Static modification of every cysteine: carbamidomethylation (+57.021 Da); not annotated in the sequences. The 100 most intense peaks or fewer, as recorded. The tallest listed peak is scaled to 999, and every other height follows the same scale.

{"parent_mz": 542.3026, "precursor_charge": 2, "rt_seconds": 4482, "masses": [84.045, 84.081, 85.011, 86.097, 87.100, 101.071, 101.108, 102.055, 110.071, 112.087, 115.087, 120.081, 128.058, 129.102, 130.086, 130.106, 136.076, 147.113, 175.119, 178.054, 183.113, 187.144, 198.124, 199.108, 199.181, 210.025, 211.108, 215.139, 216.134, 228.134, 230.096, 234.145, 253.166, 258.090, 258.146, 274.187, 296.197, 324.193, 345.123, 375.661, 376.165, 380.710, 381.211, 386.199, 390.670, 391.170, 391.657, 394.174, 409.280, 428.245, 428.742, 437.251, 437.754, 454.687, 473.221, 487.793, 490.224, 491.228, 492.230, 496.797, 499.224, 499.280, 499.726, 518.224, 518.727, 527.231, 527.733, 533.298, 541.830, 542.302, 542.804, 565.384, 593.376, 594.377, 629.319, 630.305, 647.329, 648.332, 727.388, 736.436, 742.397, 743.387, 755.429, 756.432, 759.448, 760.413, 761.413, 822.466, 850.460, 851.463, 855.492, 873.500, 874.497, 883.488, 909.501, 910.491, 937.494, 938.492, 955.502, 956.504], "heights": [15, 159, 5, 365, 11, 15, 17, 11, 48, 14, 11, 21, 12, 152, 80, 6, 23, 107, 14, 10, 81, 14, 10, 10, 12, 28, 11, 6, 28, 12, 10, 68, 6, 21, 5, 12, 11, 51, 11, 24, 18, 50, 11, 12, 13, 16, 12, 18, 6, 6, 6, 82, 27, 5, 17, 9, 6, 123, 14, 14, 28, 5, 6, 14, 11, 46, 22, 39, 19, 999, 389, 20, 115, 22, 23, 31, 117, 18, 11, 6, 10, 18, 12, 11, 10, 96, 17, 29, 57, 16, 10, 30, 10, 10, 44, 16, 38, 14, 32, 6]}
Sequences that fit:
1. [Gln->pyro-Glu]-QVLLRPCSK	99%
Modified residues: cyclisation to pyroglutamate on the N-terminus
Chemical formula: C47H82N14O13S
Precursor error: -0.0 ppm
Cleavages seen: 7 of 8
Labelled peaks: 542.302 [precursor++], 542.804 [precursor++ 13C], 86.097 [Imm-L/I], 84.081 [Imm-K-NH3], 129.102 [y1-H2O], 491.228 [y4], 647.329 [y5], 593.376 [b5], 147.113 [y1], 760.413 [y6], 437.251 [y7++], 183.113 [a2], 130.086 [y1-NH3], 234.145 [y2], 850.460 [b7], 324.193 [b3], 380.710 [y6++], 909.501 [a8], 533.298 [precursor-H2O++], 937.494 [b8], 630.305 [y5-NH3], 873.500 [y7], 822.466 [a7], 216.134 [y2-H2O], 437.754 [y7++ 13C], 629.319 [y5-H2O], 594.377 [b5 13C], 258.090 [int(PC)], 565.384 [a5], 648.332 [y5 13C], 394.174 [y3], 743.387 [y6-NH3], 376.165 [y3-H2O], 761.413 [y6 13C], 101.108 [Imm-K], 473.221 [y4-H2O], 851.463 [b7 13C], 84.045 [a1], 101.071 [Imm-Q], 938.492 [b8 13C], 492.230 [y4 13C], 112.087 [Imm-R-NH3], 87.100 [Imm-L/I 13C], 345.123 [int(PCS)], 211.108 [b2], 381.211 [y6++ 13C], 296.197 [a3], 230.096 [int(PC-CO)], 874.497 [y7 13C], 855.492 [y7-H2O], 742.397 [y6-H2O], 130.106 [y1-H2O 13C], 428.245 [y7-H2O++], 428.742 [y7-H2O++ 13C]

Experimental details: The sample originates from Drosophila melanogaster. Sample conditions: material: whole larvae lysate; extract: anti-Myc immunoprecipitation. Enzymatic digestion was performed using trypsin. Data acquired on Q Exactive.